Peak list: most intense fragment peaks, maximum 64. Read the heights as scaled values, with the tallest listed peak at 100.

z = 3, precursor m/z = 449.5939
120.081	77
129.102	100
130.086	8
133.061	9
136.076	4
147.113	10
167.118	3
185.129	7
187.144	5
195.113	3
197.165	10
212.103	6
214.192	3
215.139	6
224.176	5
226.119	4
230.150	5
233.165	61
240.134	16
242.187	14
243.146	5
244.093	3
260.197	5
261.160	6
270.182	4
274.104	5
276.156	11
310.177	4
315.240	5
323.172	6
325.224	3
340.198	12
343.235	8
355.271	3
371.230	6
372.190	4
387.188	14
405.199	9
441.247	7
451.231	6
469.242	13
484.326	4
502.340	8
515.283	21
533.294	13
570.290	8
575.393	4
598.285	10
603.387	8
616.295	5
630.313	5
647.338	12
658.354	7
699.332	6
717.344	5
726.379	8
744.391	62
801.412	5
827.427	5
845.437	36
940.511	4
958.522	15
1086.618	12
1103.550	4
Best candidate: FIKITPNKEEK
Confidence: confident, 99%
Mods: none
Formula: C62H103N15O18
Theoretical neutral mass: 1345.7606 Da
Precursor mass error: -0.5 ppm
Matched intensity: 80%
Bond coverage: 9 of 10
Source protein: Heat shock protein 90 (hsp-90, Q18688)
Protein positions: 65-75
Neutral mass: 1345.760 Da
Termini: one end was not made by the enzyme
Interpreted peaks:
- 147.113: y1
- 276.156: y2
- 405.199: y3
- 533.294: y4
- 647.338: y5
- 744.391: y6
- 845.437: y7
- 958.522: y8
- 1086.618: y9
- 261.160: b2
- 502.340: b4
- 603.387: b5
- 129.102: y1-H2O
- 130.086: y1-NH3
- 387.188: y3-H2O
- 515.283: y4-H2O
- 630.313: y5-NH3
- 726.379: y6-H2O
- 827.427: y7-H2O
- 940.511: y8-H2O
- 484.326: b4-H2O
- 233.165: a2
- 575.393: a5
- 187.144: IT-CO internal
- 212.103: PN internal
- 214.192: IK-CO internal
- 215.139: IT internal
- 242.187: IK internal
- 243.146: NK internal
- 325.224: KIT-H2O internal
- 340.198: PNK internal
- 343.235: KIT internal
- 355.271: IKI internal
- 372.190: NKE internal
- 441.247: TPNK internal
- 469.242: PNKE internal
- 598.285: PNKEE internal
- 120.081: immonium F

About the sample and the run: Species of origin: Caenorhabditis elegans. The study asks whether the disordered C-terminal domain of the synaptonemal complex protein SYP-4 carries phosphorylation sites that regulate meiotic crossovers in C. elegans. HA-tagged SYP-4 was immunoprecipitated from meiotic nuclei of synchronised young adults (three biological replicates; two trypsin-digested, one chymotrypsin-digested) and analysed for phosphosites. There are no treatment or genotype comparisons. Proteolysis was carried out with chymotrypsin.